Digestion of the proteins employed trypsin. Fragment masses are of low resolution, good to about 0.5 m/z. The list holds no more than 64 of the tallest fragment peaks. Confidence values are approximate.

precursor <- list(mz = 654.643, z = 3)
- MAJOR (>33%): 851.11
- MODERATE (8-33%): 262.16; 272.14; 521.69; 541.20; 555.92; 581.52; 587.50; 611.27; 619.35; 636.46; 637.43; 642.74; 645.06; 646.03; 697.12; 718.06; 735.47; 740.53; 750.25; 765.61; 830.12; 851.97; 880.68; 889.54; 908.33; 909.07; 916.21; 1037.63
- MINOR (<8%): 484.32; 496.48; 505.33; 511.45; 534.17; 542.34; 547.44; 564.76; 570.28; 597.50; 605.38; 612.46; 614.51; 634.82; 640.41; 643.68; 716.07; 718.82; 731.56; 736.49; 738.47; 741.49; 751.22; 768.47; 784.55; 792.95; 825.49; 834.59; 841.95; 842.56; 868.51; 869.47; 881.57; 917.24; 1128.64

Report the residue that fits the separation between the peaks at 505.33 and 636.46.
Gap: 131.13 | Match: methionine (M) | Residue mass: 131.04

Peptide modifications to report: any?
No modifications to list.

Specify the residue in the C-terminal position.
It is lysine (K).

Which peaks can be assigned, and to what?
262.16 [y2], 505.33 [y4], 547.44 [y10^2], 555.92 [b11-18^2], 564.76 [b11^2], 570.28 [b5], 587.50 [y16^3], 611.27 [y17^3], 614.51 [b12^2], 619.35 [y5-17], 636.46 [y5], 697.12 [y13^2], 735.47 [y6], 736.49 [y6 isotope], 765.61 [y14^2], 830.12 [y15^2], 834.59 [y7], 851.11 [b16^2], 880.68 [y16^2], 908.33 [b17^2], 916.21 [y17^2], 1128.64 [b11]

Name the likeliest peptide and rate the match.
{"MATEHGEITSAVVMKDDK": 0.99}

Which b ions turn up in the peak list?
b5, b11, b12, b16 and b17.

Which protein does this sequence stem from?
Polyadenylate-binding protein (CHLRE_01g039300v5, A0A2K3E7A5), residues 222 to 239; it is shared, with other genes numbering 1.

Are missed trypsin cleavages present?
Cleavage was missed after K15, for a total of 1.